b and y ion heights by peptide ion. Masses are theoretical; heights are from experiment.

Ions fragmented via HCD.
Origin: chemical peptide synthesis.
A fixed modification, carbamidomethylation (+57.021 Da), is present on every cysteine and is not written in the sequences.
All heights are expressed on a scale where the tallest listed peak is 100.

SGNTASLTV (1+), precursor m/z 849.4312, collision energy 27
631.305; 100 <b7> / 732.352; 96 <b8> / 431.188; 76 <b5> / 518.221; 66 <b6> /
360.151; 47 <b4> / 219.134; 27 <y2> / 259.104; 16 <b3>

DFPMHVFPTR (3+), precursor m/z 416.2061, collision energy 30
520.288; 100 <y4> / 378.711; 44 <y6++> / 619.356; 37 <y5> / 373.219; 24 <y3> /
756.415; 23 <y6> / 492.758; 18 <y8++> / 175.119; 12 <y1> / 444.231; 10 <y7++> /
260.648; 9 <y4++> / 887.456; 5 <y7> / 263.103; 4 <b2> / 187.113; 1 <y3++>

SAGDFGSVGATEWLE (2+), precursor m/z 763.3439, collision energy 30
261.145; 100 <y2> / 148.060; 91 <y1> / 1079.464; 37 <b12> / 331.125; 21 <b4> /
159.076; 20 <b2> / 721.315; 20 <b8> / 447.224; 17 <y3> / 1265.543; 13 <b13> /
622.247; 13 <b7> / 849.374; 12 <b10> / 478.193; 10 <b5> / 216.098; 10 <b3> /
950.421; 9 <b11>

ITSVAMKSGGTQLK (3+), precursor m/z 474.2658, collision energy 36
690.378; 100 <y7> / 147.113; 59 <y1> / 818.473; 52 <y8> / 1020.551; 38 <y10> /
215.139; 33 <b2> / 603.346; 32 <y6> / 260.197; 27 <y2> / 949.514; 12 <y9> /
546.325; 10 <y5> / 654.353; 10 <y13++> / 510.779; 9 <y10++>

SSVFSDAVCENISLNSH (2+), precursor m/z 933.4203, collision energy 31
1073.468; 100 <y9> / 557.268; 95 <y5> / 357.152; 50 <y3> / 1172.536; 44 <y10> /
156.077; 42 <y1> / 1445.633; 40 <y13> / 274.140; 37 <b3> / 784.395; 28 <y7> /
470.236; 28 <y4> / 243.109; 27 <y2> / 1243.574; 25 <y11> / 1358.600; 21 <y12> /
913.437; 19 <y8> / 670.352; 16 <y6> / 1592.701; 13 <y14> / 175.071; 11 <b2> /
623.267; 11 <b6> / 694.304; 7 <b7> / 537.238; 5 <y9++>

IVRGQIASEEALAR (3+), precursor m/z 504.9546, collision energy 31
775.394; 100 <y7> / 559.320; 81 <y5> / 554.341; 77 <b5> / 430.277; 59 <y4> /
667.425; 50 <b6> / 688.362; 37 <y6> / 738.462; 33 <b7> / 175.119; 28 <y1> /
359.240; 25 <y3> / 246.156; 25 <y2> / 846.432; 22 <y8> / 825.494; 14 <b8> /
334.216; 13 <b6++> / 700.386; 12 <y13++> / 650.852; 9 <y12++> / 954.537; 9 <b9> /
277.674; 9 <b5++> / 413.251; 7 <b8++> / 542.293; 4 <b10++> / 369.735; 4 <b7++> /
213.160; 4 <b2> / 480.261; 4 <y9++> / 369.261; 3 <b3> / 388.201; 2 <y7++> /
477.772; 2 <b9++> / 344.685; 2 <y6++> / 1083.579; 2 <b10> / 180.124; 1 <y3++> /
215.642; 1 <y4++>

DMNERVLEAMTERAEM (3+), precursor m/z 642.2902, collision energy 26
736.329; 100 <y6> / 888.406; 54 <b15++> / 839.898; 47 <y14++> / 529.750; 43 <b9++> /
150.058; 39 <y1> / 494.232; 38 <b8++> / 867.370; 37 <y7> / 635.282; 35 <y5> /
1058.494; 34 <b9> / 745.330; 23 <b6> / 987.456; 23 <b8> / 938.407; 23 <y8> /
858.414; 17 <b7> / 823.885; 16 <b14++> / 434.189; 15 <y7++> / 247.075; 14 <b2> /
368.668; 13 <y6++> / 1067.450; 11 <y9> / 429.711; 10 <b7++> / 506.239; 10 <y4> /
646.261; 9 <b5> / 373.169; 9 <b6++> / 788.366; 8 <b13++> / 782.877; 7 <y13++> /
645.794; 6 <b11++> / 1189.534; 4 <b10> / 595.271; 4 <b10++> / 469.707; 4 <y8++> /
323.634; 3 <b5++> / 279.101; 3 <y2> / 361.118; 2 <b3> / 534.228; 2 <y9++> /
350.138; 2 <y3> / 590.770; 2 <y10++> / 490.160; 1 <b4> / 1180.534; 1 <y10>

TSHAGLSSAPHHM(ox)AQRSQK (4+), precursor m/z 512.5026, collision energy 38
618.307; 100 <y10++> / 740.857; 77 <y13++> / 501.251; 75 <y8++> / 741.353; 57 <b8> /
326.146; 56 <b3> / 569.780; 53 <y9++> / 412.540; 44 <y10+++> / 697.341; 41 <y12++> /
454.204; 41 <b5> / 567.289; 38 <b6> / 717.400; 35 <y6> / 654.321; 33 <b7> /
1001.495; 27 <y8> / 397.183; 25 <b4> / 653.825; 18 <y11++> / 380.189; 16 <y9+++> /
864.436; 14 <y7> / 812.390; 13 <b9> / 147.113; 12 <y1> / 494.241; 12 <y13+++> /
646.363; 12 <y5> / 189.087; 10 <b2> / 825.910; 8 <y15++> / 432.721; 8 <y7++> /
362.203; 8 <y3> / 620.308; 7 <y17+++> / 465.230; 6 <y12+++>

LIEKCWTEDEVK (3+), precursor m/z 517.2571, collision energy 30
662.298; 100 <y10++> / 1066.451; 75 <y8> / 720.341; 68 <y6> / 718.840; 61 <y11++> /
597.777; 59 <y9++> / 906.420; 57 <y7> / 246.181; 51 <y2> / 619.293; 50 <y5> /
147.113; 46 <y1> / 227.175; 37 <b2> / 490.251; 30 <y4> / 375.224; 17 <y3> /
1194.546; 10 <y9> / 702.329; 9 <b11++> / 533.729; 8 <y8++> / 644.344; 5 <b5> /
356.218; 4 <b3> / 830.423; 3 <b6> / 484.313; 1 <b4>

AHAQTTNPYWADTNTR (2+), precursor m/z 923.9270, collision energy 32
209.103; 100 <b2> / 1123.517; 94 <y9> / 280.140; 67 <b3> / 1638.751; 54 <y14> /
491.257; 44 <y4> / 1439.655; 40 <y12> / 1237.560; 40 <y10> / 1567.714; 30 <y13> /
1338.607; 27 <y11> / 408.199; 15 <b4> / 677.321; 12 <y6> / 724.337; 9 <b7>

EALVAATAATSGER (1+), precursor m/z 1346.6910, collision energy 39
314.171; 100 <b3> / 201.087; 87 <b2> / 175.119; 80 <y1> / 484.277; 29 <b5> /
413.239; 28 <b4> / 448.215; 18 <y4> / 691.337; 13 <y7> / 361.183; 13 <y3> /
1217.648; 12 <y13> / 555.314; 12 <b6> / 549.263; 11 <y5> / 620.300; 11 <y6> /
727.398; 8 <b8> / 304.162; 6 <y2> / 792.385; 5 <y8> / 863.422; 5 <y9>

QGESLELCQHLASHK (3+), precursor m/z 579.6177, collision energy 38
147.113; 100 <y1> / 442.241; 62 <y4> / 692.384; 58 <y6> / 547.282; 57 <y9++> /
555.325; 49 <y5> / 284.172; 46 <y2> / 980.473; 43 <y8> / 371.204; 39 <y3> /
490.740; 35 <y8++> / 1093.557; 25 <y9> / 668.346; 24 <y11++> / 186.087; 23 <b2> /
611.803; 20 <y10++> / 820.442; 18 <y7> / 1222.600; 12 <y10>

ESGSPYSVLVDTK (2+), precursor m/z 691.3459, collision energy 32
1021.556; 100 <y9> / 761.440; 59 <y7> / 511.282; 54 <y9++> / 248.160; 44 <y2> /
575.340; 39 <y5> / 363.187; 29 <y3> / 924.504; 24 <y8> / 462.256; 23 <y4> /
674.408; 17 <y6> / 217.082; 16 <b2> / 1165.610; 14 <y11> / 361.135; 11 <b4> /
147.113; 10 <y1> / 274.103; 9 <b3> / 1108.589; 5 <y10> / 554.798; 3 <y10++> /
1252.642; 2 <y12> / 458.188; 1 <b5> / 807.352; 1 <b8> / 920.436; 1 <b9> /
621.251; 1 <b6> / 462.755; 1 <y8++> / 1019.504; 1 <b10>